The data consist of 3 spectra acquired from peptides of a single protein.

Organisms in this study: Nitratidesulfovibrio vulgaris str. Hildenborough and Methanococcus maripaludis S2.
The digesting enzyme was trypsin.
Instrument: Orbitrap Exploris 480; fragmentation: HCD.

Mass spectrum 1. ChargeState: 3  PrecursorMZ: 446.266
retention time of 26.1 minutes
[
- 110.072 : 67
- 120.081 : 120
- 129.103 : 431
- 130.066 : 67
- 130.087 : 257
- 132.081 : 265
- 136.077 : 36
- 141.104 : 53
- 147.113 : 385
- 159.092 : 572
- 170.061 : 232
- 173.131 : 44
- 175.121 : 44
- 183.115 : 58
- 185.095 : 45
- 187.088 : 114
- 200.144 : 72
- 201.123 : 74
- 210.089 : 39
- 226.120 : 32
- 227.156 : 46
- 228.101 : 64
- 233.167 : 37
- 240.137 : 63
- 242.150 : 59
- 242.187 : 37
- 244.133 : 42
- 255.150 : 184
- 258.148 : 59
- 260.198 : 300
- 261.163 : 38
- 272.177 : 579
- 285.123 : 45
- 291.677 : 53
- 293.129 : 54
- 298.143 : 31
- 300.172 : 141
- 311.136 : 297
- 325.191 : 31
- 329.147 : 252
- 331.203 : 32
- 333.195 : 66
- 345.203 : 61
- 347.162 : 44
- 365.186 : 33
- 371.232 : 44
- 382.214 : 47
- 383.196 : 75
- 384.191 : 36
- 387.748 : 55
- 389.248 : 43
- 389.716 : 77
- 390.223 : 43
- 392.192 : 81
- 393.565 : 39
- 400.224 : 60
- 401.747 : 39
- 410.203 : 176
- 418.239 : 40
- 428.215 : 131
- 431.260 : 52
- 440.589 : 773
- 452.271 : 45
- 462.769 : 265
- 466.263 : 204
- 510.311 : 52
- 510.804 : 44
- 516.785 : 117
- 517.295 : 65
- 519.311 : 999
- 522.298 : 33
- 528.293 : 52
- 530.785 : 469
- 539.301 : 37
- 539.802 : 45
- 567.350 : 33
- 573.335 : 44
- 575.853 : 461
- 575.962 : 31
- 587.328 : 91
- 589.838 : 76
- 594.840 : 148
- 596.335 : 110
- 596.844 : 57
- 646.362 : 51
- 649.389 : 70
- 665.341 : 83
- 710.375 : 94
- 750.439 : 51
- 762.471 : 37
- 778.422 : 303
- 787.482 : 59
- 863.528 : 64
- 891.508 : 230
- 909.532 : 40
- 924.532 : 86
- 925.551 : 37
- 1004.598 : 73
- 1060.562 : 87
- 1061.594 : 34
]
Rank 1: WILHRLEELK, 99%
Identified fragments:
ion	m/z
H immonium	110.072
y1-H2O	129.103
y1-NH3	130.087
y1	147.113
W immonium	159.092
y2-H2O	242.187
y2	260.198
a2	272.177
b2	300.172
b5-NH3++	345.203
y3-H2O	371.232
precursor-NH3+++	440.589
y7++	462.769
b7-NH3++	466.263
y8-H2O++	510.311
y8++	519.311
b8-NH3++	530.785
b8++	539.301
b8++ isotope	539.802
y9++	575.853
b9-NH3++	587.328
y7	924.532
b8-NH3	1060.562

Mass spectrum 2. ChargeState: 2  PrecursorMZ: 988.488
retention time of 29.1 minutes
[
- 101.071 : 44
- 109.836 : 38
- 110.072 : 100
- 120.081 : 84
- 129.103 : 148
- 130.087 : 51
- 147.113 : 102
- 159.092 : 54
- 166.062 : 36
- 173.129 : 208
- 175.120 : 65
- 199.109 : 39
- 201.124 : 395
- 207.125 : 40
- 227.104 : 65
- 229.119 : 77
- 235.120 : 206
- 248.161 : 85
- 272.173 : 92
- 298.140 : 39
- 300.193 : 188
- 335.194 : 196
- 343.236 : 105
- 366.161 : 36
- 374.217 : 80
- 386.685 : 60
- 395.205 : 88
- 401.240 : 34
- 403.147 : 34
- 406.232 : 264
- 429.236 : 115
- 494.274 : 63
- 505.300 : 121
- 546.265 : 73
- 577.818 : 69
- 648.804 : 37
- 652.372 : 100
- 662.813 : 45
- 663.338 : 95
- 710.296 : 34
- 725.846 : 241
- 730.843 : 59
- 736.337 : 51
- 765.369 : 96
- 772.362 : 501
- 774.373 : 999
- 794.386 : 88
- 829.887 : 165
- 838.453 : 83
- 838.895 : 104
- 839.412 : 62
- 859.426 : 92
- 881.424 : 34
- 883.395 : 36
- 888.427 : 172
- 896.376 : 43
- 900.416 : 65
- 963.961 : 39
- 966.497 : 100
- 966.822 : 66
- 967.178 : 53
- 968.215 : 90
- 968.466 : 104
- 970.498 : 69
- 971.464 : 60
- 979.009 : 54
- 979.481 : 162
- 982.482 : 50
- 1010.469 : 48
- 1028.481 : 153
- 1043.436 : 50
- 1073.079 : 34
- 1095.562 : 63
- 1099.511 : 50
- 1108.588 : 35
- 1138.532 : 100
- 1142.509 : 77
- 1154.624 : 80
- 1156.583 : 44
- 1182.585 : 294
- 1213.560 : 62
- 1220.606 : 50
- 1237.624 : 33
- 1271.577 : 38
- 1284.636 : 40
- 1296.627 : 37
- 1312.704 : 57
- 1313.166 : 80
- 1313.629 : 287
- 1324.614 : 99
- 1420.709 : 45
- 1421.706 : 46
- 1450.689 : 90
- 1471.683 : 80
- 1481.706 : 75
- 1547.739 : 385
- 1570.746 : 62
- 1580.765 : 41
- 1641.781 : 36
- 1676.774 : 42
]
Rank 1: TVVEPHMSEQWFVASTK, 99%
Identified fragments:
ion	m/z
Q immonium	101.071
H immonium	110.072
F immonium	120.081
y1-H2O	129.103
y1-NH3	130.087
y1	147.113
W immonium	159.092
a2	173.129
int(EP-CO)	199.109
b2	201.124
int(PH-CO)	207.125
int(EP)	227.104
int(VE)	229.119
int(PH)	235.120
y2	248.161
b3	300.193
y3	335.194
int(PHM)	366.161
a4	401.240
y4	406.232
b4	429.236
y5	505.300
y11-NH3++	648.804
y6	652.372
b11++	662.813
int(PHMSEQ)	710.296
y12++	725.846
b12++	736.337
y13-H2O++	765.369
y13++	774.373
b7	794.386
y14-H2O++	829.887
y7	838.453
y14++	838.895
b8	881.424
y15++	888.427
y8	966.497
precursor-H2O++	979.481
b9	1010.469
y9	1095.562
b10	1138.532
y10	1182.585
y11	1313.629
b11	1324.614
y12	1450.689
b12	1471.683
y13	1547.739
b13	1570.746
b14	1641.781
y14	1676.774

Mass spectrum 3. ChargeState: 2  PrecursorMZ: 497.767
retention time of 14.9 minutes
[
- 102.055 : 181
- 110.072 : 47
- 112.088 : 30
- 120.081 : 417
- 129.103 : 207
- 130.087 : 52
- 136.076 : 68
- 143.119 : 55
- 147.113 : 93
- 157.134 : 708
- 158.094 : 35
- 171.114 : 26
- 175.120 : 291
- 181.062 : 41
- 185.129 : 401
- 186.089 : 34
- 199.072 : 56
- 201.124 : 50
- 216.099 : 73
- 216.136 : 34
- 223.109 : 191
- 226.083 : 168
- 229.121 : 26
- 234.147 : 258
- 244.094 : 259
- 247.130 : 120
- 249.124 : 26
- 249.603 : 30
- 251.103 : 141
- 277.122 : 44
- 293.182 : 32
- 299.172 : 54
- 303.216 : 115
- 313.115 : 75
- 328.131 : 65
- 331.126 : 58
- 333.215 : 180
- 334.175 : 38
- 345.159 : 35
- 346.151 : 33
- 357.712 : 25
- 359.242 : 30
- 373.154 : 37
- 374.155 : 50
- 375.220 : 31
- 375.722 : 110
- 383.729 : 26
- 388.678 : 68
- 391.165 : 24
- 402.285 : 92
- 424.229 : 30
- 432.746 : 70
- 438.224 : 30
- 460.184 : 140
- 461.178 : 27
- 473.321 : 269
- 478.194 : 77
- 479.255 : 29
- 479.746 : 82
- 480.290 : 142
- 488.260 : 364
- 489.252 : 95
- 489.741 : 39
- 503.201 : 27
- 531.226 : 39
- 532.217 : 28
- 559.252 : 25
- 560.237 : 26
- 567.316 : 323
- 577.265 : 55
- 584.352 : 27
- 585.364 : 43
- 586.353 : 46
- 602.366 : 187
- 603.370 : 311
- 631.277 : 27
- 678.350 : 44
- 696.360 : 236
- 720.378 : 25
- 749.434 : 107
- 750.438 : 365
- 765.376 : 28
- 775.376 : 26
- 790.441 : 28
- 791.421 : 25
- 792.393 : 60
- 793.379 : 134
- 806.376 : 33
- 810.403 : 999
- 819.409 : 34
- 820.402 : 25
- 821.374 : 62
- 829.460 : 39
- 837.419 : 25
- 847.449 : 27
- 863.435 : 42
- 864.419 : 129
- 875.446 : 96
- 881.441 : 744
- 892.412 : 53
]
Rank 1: LANESFVSK, 99%
Identified fragments:
ion	m/z
E immonium	102.055
F immonium	120.081
y1-H2O	129.103
y1-NH3	130.087
y1	147.113
a2	157.134
int(AN-CO)	158.094
b2	185.129
int(AN)	186.089
int(NE-CO)	216.099
y2-H2O	216.136
int(NE-H2O)	226.083
y2	234.147
int(NE)	244.094
b3	299.172
int(NES-H2O)	313.115
int(NES)	331.126
y3	333.215
int(SFV)	334.175
int(NESF)	478.194
precursor-NH3++	489.252
y5	567.316
y6-H2O	678.350
y6	696.360
y7-H2O	792.393
y7-NH3	793.379
y7	810.403
y8-H2O	863.435
y8-NH3	864.419
y8	881.441

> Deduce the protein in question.
Valine--tRNA ligase (valS, Q72E47, Nitratidesulfovibrio vulgaris).

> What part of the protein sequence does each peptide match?
TVVEPHMSEQWFVASTK (352-368), WILHRLEELK (610-619), LANESFVSK (840-848).

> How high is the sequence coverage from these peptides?
Covered: 36 of 884 residues = 4%.